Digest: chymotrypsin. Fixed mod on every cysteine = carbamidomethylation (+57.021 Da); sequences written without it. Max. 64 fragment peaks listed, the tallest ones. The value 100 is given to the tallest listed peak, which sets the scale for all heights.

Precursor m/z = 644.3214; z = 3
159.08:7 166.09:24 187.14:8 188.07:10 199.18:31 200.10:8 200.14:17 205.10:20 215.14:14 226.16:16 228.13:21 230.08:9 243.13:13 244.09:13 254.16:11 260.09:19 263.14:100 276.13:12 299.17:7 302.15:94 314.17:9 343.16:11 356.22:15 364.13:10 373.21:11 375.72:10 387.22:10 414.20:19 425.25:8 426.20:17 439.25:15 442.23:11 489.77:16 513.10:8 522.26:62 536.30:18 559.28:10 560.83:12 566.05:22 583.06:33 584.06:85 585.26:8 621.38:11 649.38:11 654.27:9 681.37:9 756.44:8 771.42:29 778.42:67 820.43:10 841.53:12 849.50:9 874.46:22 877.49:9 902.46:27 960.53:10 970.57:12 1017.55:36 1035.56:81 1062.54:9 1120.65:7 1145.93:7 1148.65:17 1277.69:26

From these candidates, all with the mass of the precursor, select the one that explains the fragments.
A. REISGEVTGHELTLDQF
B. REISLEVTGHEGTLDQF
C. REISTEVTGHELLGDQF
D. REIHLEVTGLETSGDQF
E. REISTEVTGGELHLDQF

Candidate D. Matched fragment ions of the b and y series: 2 for A, 2 for B, 1 for C, 11 for D and 2 for E.

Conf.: 99%
Peak assignments: 166.09 y(1), 260.09 int SGD, 276.13 y(2)-H2O, 439.25 b(7)(2+), 489.77 b(8)(2+), 536.30 b(4), 621.38 a(5), 649.38 b(5), 654.27 y(6), 778.42 b(6), 849.50 a(7), 877.49 b(7), 960.53 b(8)-H2O, 1017.55 b(9)-H2O, 1035.56 b(9), 1120.65 a(10), 1148.65 b(10), 1277.69 b(11)